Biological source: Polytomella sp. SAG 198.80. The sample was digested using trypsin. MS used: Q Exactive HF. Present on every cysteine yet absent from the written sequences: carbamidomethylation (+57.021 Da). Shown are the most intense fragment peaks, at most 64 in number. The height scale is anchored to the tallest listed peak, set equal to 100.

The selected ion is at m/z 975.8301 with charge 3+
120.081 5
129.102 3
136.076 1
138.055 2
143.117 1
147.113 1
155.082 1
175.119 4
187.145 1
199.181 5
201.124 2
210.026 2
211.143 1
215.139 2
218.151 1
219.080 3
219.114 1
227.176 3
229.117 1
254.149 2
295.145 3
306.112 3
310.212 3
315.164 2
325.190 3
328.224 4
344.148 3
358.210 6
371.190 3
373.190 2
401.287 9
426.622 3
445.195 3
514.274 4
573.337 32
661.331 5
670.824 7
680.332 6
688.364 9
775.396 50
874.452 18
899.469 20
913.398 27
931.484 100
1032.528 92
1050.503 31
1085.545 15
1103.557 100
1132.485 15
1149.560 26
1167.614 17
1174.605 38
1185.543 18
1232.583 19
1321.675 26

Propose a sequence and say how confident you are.
#1 ILTIDDLCKGNDVFFAATGVSDGDLLR (0.99)

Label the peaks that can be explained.
mz,ion
175.12,y1
401.29,y3
573.34,y5
688.36,y6
775.40,y7
931.48,y9
1032.53,y10
1103.56,y11
1174.61,y12
1321.68,y13
227.18,b2
328.22,b3
310.21,b3-H2O
670.82,b12-H2O 2+
199.18,a2
187.15,int(LT-CO)
201.12,int(ID-CO)
215.14,int(LT)
219.11,int(FA)
229.12,int(ID)
295.15,int(FF)
344.15,int(IDD)
445.20,int(TIDD)
120.08,immonium F

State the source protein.
Fructose-bisphosphatase (PPAR00522_LOCUS13262, A0A7S0V5S2, Polytomella parva), residues 230 to 256.